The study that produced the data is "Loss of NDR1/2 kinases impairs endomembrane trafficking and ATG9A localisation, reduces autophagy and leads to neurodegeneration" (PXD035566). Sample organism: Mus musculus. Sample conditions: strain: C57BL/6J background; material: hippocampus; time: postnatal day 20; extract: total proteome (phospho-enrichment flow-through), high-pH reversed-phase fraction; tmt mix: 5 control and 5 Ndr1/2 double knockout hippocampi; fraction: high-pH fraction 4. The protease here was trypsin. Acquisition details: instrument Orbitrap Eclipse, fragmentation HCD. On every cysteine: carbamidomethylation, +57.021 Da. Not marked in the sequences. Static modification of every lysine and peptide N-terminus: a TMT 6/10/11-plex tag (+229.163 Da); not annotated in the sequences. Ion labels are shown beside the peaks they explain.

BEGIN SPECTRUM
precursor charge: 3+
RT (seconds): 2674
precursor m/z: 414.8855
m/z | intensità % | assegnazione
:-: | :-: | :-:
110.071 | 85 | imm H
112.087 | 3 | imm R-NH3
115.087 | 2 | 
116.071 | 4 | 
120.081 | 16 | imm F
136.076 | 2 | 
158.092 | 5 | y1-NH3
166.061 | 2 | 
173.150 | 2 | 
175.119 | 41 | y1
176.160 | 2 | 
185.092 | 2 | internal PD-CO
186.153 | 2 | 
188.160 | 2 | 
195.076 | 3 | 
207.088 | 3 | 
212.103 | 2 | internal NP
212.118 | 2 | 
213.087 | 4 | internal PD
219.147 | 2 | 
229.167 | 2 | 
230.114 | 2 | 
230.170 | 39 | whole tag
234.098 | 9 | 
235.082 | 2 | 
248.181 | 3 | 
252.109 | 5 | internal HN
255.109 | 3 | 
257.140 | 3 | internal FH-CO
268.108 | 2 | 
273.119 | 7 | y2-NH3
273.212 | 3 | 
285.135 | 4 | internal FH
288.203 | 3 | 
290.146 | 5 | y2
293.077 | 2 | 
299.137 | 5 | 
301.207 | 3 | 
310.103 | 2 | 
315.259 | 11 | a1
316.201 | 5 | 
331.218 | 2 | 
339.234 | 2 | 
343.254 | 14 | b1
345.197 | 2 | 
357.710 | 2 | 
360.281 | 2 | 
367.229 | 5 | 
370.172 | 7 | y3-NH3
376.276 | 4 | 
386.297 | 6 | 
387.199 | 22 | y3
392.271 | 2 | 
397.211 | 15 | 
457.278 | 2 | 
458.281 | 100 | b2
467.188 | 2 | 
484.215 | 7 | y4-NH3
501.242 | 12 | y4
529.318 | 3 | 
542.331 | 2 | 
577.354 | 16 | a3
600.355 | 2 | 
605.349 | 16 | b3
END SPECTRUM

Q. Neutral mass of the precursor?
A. (m/z − 1.00728) × 3 = 1241.635 Da.

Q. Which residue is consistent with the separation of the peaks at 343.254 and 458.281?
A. Taking the difference yields 115.027, in agreement with aspartate (D), residue mass 115.027.

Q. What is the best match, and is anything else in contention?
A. IDFHNPDR (very high)

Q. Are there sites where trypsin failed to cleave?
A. Zero missed sites.

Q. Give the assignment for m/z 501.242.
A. The peak at m/z 501.242 is the ion y4, which here means the last 4 residues (NPDR), charge 1+.

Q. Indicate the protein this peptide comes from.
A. Guanine nucleotide-binding protein G(z) subunit alpha (Gnaz, O70443), residues 93 to 100.

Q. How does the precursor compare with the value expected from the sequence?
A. The theoretical value, m/z 414.8858, yields a relative error of -0.7 ppm.